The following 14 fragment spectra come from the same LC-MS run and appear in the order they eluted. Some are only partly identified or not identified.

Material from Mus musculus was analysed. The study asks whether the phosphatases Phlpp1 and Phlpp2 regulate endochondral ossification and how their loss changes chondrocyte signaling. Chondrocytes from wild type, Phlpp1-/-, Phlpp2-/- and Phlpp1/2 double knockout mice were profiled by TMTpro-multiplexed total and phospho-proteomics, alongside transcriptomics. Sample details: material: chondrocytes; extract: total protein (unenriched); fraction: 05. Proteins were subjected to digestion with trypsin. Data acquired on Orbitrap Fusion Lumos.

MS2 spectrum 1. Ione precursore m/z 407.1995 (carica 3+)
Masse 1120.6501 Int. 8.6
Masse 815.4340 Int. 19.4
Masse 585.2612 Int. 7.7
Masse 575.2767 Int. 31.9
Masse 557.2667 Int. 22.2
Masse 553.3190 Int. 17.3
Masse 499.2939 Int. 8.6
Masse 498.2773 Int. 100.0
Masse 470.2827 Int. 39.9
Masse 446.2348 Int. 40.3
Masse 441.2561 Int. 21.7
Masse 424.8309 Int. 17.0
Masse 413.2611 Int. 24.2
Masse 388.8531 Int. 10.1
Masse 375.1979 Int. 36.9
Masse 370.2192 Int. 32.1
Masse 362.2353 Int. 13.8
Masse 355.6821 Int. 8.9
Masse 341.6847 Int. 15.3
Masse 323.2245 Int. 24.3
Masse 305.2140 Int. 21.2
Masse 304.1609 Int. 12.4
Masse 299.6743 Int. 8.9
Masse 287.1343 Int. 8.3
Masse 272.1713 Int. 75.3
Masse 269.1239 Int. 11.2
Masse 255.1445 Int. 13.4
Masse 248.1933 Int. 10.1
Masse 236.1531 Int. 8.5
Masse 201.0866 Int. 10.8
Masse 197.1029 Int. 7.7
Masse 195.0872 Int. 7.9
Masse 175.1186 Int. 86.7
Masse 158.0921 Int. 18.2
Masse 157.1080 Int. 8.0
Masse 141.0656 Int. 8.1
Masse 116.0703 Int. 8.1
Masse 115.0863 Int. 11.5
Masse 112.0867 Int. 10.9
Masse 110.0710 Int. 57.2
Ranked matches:
1. RGVGAGM[Oxidation]EAAER (99%)
Modifications: oxidation on M7 | Elemental formula: C47H82N18O18S | From protein: Huntingtin-interacting protein 1 (Hip1, Q8VD75) | Location: 22-33 | Taxon: Mus musculus
Identified fragments: 112.0867: immonium R-NH3; 157.1080: y1-H2O+; 158.0921: y1-NH3+; 175.1186: y1+; 197.1029: b2-NH3+; 201.0866: int(EA); 287.1343: y2-NH3+; 304.1609: y2+; 370.2192: b4+; 375.1979: y3+; 413.2611: a5+; 441.2561: b5+; 446.2348: y4+; 470.2827: a6+; 498.2773: b6+; 557.2667: y5-H2O+; 575.2767: y5+

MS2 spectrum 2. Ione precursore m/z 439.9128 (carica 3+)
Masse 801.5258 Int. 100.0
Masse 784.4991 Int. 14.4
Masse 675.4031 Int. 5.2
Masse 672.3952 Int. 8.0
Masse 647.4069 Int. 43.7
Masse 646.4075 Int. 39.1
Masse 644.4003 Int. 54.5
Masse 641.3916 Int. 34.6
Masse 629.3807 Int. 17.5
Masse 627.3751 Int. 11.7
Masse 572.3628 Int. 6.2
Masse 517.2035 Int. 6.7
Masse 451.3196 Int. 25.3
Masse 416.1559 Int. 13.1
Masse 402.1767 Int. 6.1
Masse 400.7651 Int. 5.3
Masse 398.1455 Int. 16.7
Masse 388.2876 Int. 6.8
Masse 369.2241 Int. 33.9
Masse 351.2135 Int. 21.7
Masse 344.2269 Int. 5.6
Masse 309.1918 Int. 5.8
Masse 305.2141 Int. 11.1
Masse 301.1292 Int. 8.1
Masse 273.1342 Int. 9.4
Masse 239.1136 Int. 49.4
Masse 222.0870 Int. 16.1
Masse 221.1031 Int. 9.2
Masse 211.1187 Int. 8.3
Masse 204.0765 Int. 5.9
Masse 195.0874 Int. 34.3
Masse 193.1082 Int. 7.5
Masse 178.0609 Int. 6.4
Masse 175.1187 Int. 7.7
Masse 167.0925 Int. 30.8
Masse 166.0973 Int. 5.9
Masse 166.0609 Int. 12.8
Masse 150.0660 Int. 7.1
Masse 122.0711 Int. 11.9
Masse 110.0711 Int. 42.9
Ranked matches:
1. THYDPPRK[TMTpro] (95%)
Modifications: a TMTpro tag on K8 | Elemental formula: C53[13C]7H93N15[15N]2O16
Identified fragments: 110.0711: immonium H; 211.1187: a2+; 221.1031: b2-H2O+; 239.1136: b2+; 305.2141: tag ion; 344.2269: y3-NH3++; 351.2135: int(PPR); 402.1767: b3+; 416.1559: int(HYD); 451.3196: y1+; 517.2035: b4+; 784.4991: y4-NH3+; 801.5258: y4+

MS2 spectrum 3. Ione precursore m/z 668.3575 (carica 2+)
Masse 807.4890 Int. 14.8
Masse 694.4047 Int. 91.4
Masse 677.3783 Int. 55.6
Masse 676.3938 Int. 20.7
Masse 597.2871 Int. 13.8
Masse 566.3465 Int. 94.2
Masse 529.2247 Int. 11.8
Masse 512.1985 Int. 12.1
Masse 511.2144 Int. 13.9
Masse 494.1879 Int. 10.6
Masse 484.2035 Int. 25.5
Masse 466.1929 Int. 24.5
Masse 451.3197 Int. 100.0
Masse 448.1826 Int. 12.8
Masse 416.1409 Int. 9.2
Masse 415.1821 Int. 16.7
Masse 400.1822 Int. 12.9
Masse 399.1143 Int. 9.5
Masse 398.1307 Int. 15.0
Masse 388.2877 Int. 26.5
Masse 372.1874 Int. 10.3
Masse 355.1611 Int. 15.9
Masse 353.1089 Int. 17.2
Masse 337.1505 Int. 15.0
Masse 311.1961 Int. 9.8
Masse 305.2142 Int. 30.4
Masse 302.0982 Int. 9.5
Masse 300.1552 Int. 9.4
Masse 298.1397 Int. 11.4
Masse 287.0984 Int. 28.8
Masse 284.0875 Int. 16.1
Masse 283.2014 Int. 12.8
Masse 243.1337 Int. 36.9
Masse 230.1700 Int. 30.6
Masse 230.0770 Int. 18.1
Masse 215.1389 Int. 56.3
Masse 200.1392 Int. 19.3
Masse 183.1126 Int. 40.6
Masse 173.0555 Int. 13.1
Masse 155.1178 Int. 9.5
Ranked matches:
1. LEGDNIQDK[TMTpro] (99%)
Modifications: a TMTpro tag on K9 | Elemental formula: C50[13C]7H95N13[15N]2O21 | From protein: Staphylococcal nuclease domain-containing protein 1 (Snd1, Q78PY7) | Location: 378-386 | Taxon: Mus musculus
Identified fragments: 173.0555: int(GD); 215.1389: a2+; 230.0770: int(DN); 243.1337: b2+; 284.0875: int(EGD-H2O); 287.0984: int(GDN); 300.1552: b3+; 302.0982: int(EGD); 305.2142: tag ion; 400.1822: int(GDNI); 415.1821: b4+; 416.1409: int(EGDN); 451.3197: y1+; 511.2144: b5-H2O+; 512.1985: b5-NH3+; 529.2247: b5+; 566.3465: y2+; 676.3938: y3-H2O+; 677.3783: y3-NH3+; 694.4047: y3+; 807.4890: y4+

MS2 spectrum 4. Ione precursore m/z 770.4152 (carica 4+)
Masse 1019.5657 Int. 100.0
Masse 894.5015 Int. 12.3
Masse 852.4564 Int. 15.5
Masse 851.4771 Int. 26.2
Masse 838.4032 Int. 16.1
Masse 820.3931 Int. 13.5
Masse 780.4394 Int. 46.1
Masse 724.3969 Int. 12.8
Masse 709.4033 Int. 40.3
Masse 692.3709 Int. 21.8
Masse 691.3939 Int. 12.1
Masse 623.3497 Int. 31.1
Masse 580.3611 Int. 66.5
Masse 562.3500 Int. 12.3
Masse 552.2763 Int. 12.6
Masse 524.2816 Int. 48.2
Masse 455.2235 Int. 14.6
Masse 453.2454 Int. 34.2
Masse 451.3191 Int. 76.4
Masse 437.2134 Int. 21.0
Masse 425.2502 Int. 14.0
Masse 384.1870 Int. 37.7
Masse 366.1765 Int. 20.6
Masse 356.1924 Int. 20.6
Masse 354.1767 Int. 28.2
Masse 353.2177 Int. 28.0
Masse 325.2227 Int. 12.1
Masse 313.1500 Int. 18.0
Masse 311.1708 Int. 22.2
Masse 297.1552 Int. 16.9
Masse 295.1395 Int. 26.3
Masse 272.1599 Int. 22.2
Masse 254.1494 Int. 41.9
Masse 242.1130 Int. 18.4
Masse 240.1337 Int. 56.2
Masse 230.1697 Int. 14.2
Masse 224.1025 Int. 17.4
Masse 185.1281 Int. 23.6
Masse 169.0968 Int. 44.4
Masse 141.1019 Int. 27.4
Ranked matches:
1. LASVPAGGAVAVSAAPGSAAPAAGSAPAAAEEK[TMTpro] (90%)
Modifications: a TMTpro tag on K33 | Elemental formula: C127[13C]7H221N35[15N]2O45
Identified fragments: 141.1019: int(PA-CO); 169.0968: int(PA); 185.1281: b2+; 224.1025: int(PGS-H2O); 240.1337: int(AAP); 242.1130: int(PGS); 254.1494: b3-H2O+; 272.1599: b3+; 297.1552: int(AAPG); 311.1708: int(AAPA); 313.1500: int(APGS); 353.2177: b4-H2O+; 354.1767: int(PAGGA); 384.1870: int(PGSAA); 451.3191: y1+; 453.2454: y6-NH3++; 455.2235: int(PAAGSA); 562.3500: y2-H2O+; 580.3611: y2+; 691.3939: y3-H2O+; 692.3709: y3-NH3+; 709.4033: y3+; 724.3969: b9+; 780.4394: y4+; 851.4771: y5+; 894.5015: b11+; 1019.5657: y7+

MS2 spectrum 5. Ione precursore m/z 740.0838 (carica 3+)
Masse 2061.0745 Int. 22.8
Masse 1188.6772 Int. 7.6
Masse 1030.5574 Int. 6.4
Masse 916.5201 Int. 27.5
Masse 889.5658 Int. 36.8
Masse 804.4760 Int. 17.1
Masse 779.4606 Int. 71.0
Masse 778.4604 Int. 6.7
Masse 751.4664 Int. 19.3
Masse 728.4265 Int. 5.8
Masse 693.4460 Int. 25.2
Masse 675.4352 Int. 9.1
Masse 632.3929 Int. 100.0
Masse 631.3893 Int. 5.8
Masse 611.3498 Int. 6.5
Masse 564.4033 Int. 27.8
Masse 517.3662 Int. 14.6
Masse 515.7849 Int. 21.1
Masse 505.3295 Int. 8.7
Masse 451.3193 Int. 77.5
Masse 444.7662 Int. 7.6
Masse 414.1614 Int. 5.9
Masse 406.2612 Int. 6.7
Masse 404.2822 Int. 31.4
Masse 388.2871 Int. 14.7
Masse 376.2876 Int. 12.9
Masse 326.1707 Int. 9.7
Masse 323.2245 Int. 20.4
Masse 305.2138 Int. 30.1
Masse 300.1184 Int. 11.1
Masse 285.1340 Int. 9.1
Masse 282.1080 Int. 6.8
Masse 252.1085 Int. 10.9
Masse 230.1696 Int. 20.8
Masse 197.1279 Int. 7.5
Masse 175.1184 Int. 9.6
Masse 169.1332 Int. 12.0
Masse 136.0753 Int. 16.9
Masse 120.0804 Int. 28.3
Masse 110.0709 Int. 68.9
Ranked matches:
1. [TMTpro]-VIDFHNPSDPVEIK[TMTpro] (99%)
Modifications: a TMTpro tag on the N-terminus and a TMTpro tag on K14 | Elemental formula: C89[13C]14H162N20[15N]4O29 | From protein: Peptidyl-prolyl cis-trans isomerase FKBP10 (Fkbp10, Q61576) | Location: 369-382 | Taxon: Mus musculus
Identified fragments: 110.0709: immonium H; 120.0804: immonium F; 169.1332: int(PV-CO); 197.1279: int(PV); 252.1085: int(HN); 282.1080: int(PSD-H2O); 285.1340: int(FH); 300.1184: int(PSD); 305.2138: tag ion; 326.1707: int(PVE); 376.2876: a1+; 404.2822: b1+; 414.1614: int(NPSD); 451.3193: y1+; 515.7849: b6++; 517.3662: b2+; 564.4033: y2+; 632.3929: b3+; 675.4352: y3-H2O+; 693.4460: y3+; 751.4664: a4+; 779.4606: b4+; 889.5658: y5+; 916.5201: b5+; 1030.5574: b6+; 1188.6772: y8+

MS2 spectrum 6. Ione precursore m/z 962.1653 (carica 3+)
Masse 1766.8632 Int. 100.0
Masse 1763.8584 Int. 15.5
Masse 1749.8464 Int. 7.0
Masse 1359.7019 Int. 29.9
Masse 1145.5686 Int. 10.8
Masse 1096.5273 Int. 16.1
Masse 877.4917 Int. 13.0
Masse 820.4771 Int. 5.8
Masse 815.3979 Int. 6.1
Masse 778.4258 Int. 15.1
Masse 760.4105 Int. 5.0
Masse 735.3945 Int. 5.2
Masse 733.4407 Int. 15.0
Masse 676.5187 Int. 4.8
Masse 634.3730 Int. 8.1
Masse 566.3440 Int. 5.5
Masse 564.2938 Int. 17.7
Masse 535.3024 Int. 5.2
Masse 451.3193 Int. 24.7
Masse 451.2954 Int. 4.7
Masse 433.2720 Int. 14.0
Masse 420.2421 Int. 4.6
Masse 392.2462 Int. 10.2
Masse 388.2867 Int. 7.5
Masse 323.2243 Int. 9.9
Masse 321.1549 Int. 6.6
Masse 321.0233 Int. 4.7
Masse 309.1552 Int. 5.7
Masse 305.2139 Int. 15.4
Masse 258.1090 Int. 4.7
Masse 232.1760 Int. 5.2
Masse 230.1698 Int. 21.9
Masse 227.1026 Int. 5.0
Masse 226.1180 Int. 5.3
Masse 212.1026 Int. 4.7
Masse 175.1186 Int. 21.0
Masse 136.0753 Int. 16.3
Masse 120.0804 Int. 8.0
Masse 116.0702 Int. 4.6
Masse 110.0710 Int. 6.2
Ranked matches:
1. [TMTpro]-ETVVSGPLGVEDISPSM[Oxidation]SPDDK[TMTpro] picked at isotope +1 (50%)
2. [TMTpro]-ETVVSGP[Oxidation]LGVEDISPSMSPDDK[TMTpro] picked at isotope +1 (20%)
3. [TMTpro]-ETVVSGPLGVEDISP[Oxidation]SMSPDDK[TMTpro] picked at isotope +1 (15%)
Identified fragments under the best match: 305.2139: tag ion; 451.3193: y1+; 535.3024: b2+; 566.3440: y2+; 634.3730: b3+; 733.4407: b4+; 760.4105: y4-H2O+; 778.4258: y4+; 820.4771: b5+; 877.4917: b6+

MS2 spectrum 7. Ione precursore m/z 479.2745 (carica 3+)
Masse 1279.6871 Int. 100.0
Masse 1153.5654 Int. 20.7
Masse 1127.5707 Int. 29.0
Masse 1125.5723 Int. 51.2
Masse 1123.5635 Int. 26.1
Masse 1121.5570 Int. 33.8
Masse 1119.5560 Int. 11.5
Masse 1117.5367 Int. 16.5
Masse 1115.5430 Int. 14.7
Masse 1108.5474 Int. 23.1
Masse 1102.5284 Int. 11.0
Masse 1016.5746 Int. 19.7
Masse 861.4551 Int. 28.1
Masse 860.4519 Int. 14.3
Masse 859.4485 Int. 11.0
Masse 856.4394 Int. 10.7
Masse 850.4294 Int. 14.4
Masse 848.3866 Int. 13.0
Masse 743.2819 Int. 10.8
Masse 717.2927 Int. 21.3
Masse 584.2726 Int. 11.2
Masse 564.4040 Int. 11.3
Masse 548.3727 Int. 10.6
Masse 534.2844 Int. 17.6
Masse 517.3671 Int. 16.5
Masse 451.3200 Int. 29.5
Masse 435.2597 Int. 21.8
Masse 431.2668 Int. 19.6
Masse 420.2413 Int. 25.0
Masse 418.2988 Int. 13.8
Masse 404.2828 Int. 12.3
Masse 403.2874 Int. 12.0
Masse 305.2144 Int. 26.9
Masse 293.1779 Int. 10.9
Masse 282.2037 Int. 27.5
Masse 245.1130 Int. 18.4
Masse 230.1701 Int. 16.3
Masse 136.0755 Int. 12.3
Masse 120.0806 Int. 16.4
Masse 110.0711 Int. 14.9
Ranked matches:
1. [TMTpro]-DLMADLK[TMTpro], carrying a sodium ion in place of a proton (+21.982 Da) at an undetermined site (30%)
2. [TMTpro]-DYSAMIK[TMTpro] (5%)
Identified fragments under the best match: 305.2144: tag ion; 420.2413: b1+; 451.3200: y1+; 564.4040: y2+; 1016.5746: y6+

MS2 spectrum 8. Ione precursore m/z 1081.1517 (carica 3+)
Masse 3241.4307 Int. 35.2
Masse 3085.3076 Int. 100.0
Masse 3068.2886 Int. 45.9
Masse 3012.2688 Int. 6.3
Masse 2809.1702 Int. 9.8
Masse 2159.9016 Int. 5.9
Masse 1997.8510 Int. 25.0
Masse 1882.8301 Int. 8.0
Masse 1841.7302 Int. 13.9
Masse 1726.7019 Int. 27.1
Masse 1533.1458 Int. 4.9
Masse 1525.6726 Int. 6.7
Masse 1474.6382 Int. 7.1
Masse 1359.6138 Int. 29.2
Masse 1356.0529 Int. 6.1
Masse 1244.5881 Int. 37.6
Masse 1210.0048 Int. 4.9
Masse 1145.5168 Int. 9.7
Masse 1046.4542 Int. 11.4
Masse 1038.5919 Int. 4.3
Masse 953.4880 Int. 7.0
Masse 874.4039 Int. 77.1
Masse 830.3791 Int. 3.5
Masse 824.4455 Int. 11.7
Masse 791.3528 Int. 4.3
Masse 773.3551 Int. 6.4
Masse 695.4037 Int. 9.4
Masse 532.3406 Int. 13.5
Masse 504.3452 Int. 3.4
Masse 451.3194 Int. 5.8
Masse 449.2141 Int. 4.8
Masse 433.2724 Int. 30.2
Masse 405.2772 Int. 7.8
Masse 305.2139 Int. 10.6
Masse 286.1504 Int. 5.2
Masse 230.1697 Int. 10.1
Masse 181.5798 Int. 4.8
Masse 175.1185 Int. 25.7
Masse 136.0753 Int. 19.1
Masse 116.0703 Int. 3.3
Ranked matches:
1. [TMTpro]-QVYEEEYGSNLEDDVVGDTSGYYQR, carrying a sodium ion in place of a proton (+21.982 Da) at an undetermined site (90%)
From protein: Annexin A5 (Anxa5, P48036) | Location: 125-149 | Taxon: Mus musculus
Identified fragments: 136.0753: immonium Y; 175.1185: y1+; 286.1504: y2-NH3+; 305.2139: tag ion; 405.2772: a1+; 433.2724: b1+; 449.2141: y3-NH3+; 504.3452: a2+; 532.3406: b2+; 695.4037: b3+; 773.3551: y6+; 824.4455: b4+; 874.4039: y7+; 953.4880: b5+; 1046.4542: y9+; 1145.5168: y10+; 1244.5881: y11+; 1359.6138: y12+; 1474.6382: y13+; 1882.8301: b13+; 1997.8510: b14+; 2159.9016: y19+; 2809.1702: y24+; 3241.4307: p+

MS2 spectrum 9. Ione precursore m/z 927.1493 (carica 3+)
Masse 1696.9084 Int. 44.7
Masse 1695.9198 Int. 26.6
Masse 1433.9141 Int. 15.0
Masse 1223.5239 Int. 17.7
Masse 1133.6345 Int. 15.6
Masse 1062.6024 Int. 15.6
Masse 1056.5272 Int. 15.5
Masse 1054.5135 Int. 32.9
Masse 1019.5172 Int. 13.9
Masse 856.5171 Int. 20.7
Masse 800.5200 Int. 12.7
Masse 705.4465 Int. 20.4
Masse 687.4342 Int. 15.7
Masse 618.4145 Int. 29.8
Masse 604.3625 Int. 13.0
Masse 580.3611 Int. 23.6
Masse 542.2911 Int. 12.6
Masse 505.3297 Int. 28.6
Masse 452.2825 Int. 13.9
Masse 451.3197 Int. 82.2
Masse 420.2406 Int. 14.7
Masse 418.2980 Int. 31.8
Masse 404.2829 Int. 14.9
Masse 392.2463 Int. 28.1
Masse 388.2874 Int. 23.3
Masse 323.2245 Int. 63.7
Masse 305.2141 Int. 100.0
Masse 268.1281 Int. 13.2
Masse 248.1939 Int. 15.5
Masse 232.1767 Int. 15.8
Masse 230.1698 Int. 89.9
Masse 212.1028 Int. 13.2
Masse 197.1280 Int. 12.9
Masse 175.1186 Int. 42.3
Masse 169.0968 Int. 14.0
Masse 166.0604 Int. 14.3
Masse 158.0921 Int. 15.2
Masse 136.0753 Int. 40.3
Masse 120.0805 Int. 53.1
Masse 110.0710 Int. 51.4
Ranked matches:
1. [TMTpro]-SLISIEDAC[Carbamidomethyl]GC[Carbamidomethyl]GATLAFQEK[TMTpro] picked at isotope +1 (90%)
Modifications: a TMTpro tag on the N-terminus, carbamidomethylation on C9, carbamidomethylation on C11 and a TMTpro tag on K20 | Elemental formula: C107[13C]14H198N26[15N]4O39S2 | From protein: Matrilin-3 (Matn3, O35701) | Location: 433-452 | Taxon: Mus musculus
Identified fragments: 120.0805: immonium F; 305.2141: tag ion; 392.2463: b1+; 451.3197: y1+; 505.3297: b2+; 580.3611: y2+; 618.4145: b3+; 687.4342: b4-H2O+; 705.4465: b4+; 800.5200: b5-H2O+; 1062.6024: b7+; 1133.6345: b8+

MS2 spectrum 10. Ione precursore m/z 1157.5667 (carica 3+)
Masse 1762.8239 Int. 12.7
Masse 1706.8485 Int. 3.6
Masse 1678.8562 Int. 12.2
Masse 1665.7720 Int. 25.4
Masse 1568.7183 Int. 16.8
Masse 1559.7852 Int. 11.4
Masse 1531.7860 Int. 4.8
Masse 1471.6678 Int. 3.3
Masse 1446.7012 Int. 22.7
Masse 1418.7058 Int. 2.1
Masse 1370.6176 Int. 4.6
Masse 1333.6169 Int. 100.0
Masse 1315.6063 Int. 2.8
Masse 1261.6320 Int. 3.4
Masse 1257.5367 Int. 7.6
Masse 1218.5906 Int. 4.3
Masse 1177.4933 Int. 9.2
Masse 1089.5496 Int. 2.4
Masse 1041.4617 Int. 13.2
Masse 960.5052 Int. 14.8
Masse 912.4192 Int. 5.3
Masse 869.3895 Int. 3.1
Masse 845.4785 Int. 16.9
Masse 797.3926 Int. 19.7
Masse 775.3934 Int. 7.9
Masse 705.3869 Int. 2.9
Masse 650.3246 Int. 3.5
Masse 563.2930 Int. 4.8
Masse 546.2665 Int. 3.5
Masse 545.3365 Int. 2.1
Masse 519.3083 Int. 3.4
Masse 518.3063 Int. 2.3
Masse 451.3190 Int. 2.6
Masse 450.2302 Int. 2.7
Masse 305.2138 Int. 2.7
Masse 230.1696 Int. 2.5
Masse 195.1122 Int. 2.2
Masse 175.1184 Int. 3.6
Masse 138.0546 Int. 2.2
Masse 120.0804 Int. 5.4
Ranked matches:
1. [TMTpro]-RTPADDEEDILFPPPTLTDEDFSPFGSR picked at isotope +2 (99%)
Modifications: a TMTpro tag on the N-terminus | Elemental formula: C148[13C]7H231N35[15N]2O53 | From protein: WASH complex subunit 2 (Washc2, Q6PGL7) | Location: 321-348 | Taxon: Mus musculus
Identified fragments: 120.0804: immonium F; 175.1184: y1+; 195.1122: int(PP); 305.2138: tag ion; 545.3365: b2-NH3+; 546.2665: y5-NH3+; 563.2930: y5+; 650.3246: y6+; 797.3926: y7+; 845.4785: b5+; 912.4192: y8+; 960.5052: b6+; 1041.4617: y9+; 1089.5496: b7+; 1218.5906: b8+; 1257.5367: y11+; 1315.6063: b9-H2O+; 1333.6169: b9+; 1370.6176: y12+; 1418.7058: a10+; 1446.7012: b10+; 1471.6678: y13+; 1531.7860: a11+; 1559.7852: b11+; 1568.7183: y14+; 1665.7720: y15+; 1678.8562: a12+; 1706.8485: b12+; 1762.8239: y16+

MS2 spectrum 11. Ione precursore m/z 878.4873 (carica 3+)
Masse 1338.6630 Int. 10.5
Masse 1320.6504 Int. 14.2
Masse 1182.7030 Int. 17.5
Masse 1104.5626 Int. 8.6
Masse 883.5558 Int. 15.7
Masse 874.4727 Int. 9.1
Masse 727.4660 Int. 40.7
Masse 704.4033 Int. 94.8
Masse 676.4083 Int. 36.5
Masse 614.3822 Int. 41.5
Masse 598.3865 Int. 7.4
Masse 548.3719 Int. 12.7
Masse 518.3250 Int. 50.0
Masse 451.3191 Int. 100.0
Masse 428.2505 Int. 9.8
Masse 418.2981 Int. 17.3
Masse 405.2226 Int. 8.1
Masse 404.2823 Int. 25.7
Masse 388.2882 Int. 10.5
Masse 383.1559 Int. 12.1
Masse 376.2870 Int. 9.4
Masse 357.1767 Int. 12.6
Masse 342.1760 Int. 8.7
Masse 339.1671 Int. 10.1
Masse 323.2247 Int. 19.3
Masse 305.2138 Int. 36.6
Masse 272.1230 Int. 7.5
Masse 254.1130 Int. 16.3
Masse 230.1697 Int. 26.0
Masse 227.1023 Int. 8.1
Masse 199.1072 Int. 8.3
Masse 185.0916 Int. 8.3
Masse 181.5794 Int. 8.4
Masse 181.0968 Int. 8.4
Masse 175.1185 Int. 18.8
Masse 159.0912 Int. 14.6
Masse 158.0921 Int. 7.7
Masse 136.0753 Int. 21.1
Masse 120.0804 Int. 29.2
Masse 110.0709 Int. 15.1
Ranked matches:
1. [TMTpro]-VNWP[Oxidation]GTEFSLPTTGVLYK[TMTpro] (75%)
Identified fragments: 120.0804: immonium F; 136.0753: immonium Y; 159.0912: immonium W; 181.0968: int(PT-H2O); 199.1072: int(PT); 254.1130: int(P[Oxidation]GT-H2O); 272.1230: int(P[Oxidation]GT); 305.2138: tag ion; 357.1767: int(PTTG); 376.2870: a1+; 404.2823: b1+; 451.3191: y1+; 518.3250: b2+; 614.3822: y2+; 676.4083: a3+; 704.4033: b3+; 727.4660: y3+; 874.4727: b5+; 883.5558: y5+; 1104.5626: b7+; 1182.7030: y8+; 1320.6504: b9-H2O+; 1338.6630: b9+

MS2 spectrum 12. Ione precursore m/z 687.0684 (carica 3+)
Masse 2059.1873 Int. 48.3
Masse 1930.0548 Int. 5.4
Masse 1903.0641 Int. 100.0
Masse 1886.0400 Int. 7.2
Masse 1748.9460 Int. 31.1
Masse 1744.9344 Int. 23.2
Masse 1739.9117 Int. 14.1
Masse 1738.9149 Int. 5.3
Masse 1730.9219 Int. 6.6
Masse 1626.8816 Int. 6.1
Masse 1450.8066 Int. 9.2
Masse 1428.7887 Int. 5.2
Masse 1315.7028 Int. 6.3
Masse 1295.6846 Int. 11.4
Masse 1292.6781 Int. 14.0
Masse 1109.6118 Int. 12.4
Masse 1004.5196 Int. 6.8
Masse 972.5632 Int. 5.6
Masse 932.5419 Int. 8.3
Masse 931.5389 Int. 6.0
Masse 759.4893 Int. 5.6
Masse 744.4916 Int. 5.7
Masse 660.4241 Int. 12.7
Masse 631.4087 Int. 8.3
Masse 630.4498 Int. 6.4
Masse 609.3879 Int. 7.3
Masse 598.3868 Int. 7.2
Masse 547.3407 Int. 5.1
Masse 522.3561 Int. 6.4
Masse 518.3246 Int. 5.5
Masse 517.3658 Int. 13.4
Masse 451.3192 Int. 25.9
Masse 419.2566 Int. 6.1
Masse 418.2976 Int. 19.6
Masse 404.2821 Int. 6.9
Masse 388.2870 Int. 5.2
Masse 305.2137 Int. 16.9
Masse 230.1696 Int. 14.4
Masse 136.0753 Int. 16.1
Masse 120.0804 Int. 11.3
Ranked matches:
1. [TMTpro]-NVLIVEDIIDTGK[TMTpro], carrying a sodium ion in place of a proton (+21.982 Da) at an undetermined site (90%)
From protein: Hypoxanthine-guanine phosphoribosyltransferase (Hprt1, P00493) | Location: 129-141 | Taxon: Mus musculus
Identified fragments: 305.2137: tag ion; 419.2566: b1+; 451.3192: y1+; 518.3246: b2+; 609.3879: y3+; 631.4087: b3+; 744.4916: b4+; 1109.6118: b7+; 1315.7028: y9+; 1428.7887: y10+; 1450.8066: b10+; 2059.1873: p+

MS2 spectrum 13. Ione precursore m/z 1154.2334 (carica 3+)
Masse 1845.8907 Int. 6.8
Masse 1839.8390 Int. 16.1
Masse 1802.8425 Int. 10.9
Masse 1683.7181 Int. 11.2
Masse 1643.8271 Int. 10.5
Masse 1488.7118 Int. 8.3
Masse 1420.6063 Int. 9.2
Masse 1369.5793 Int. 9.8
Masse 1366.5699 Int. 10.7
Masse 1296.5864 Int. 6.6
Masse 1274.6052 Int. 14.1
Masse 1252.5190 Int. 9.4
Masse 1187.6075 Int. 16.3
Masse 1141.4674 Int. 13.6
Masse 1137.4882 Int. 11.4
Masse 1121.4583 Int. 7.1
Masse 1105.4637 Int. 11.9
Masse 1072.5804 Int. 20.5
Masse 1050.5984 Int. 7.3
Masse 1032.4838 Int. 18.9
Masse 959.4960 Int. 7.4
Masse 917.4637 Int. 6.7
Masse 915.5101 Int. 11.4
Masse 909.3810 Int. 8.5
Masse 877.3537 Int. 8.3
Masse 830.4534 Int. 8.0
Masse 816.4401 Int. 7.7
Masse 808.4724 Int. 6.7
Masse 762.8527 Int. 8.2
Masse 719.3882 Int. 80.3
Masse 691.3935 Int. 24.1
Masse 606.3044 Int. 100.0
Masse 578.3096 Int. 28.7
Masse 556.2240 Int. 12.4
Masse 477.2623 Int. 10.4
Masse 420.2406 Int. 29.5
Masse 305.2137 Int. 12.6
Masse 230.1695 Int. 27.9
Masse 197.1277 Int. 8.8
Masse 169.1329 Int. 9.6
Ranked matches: unassigned

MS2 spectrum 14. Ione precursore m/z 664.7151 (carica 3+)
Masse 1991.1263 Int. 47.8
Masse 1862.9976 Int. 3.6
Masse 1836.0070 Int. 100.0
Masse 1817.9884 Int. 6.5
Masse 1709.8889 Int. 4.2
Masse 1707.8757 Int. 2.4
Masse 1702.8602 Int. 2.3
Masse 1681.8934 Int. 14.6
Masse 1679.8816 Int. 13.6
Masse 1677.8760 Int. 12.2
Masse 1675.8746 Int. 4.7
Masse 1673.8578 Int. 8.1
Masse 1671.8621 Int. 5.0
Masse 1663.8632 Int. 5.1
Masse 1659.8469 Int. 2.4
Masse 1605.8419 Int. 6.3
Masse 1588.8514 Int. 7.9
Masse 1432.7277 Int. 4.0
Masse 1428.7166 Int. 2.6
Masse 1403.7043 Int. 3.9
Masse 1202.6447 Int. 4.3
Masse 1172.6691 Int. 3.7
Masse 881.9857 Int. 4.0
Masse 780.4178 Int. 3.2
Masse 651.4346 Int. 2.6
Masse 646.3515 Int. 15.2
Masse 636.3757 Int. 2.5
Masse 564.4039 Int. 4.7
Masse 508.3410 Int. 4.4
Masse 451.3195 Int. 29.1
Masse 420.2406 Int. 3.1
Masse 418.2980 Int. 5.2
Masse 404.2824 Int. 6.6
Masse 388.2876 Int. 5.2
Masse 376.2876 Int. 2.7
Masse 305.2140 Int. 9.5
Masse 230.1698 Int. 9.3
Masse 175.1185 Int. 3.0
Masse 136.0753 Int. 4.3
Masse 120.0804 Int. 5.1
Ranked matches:
1. [TMTpro]-VTEAVEC[Carbamidomethyl]LLSLK[TMTpro] and a sodium ion in place of a proton (+21.982 Da), position not fixed by the fragments (40%)
Identified fragments: 305.2140: tag ion; 376.2876: a1+; 404.2824: b1+; 451.3195: y1+; 564.4039: y2+; 651.4346: y3+; 1588.8514: y11+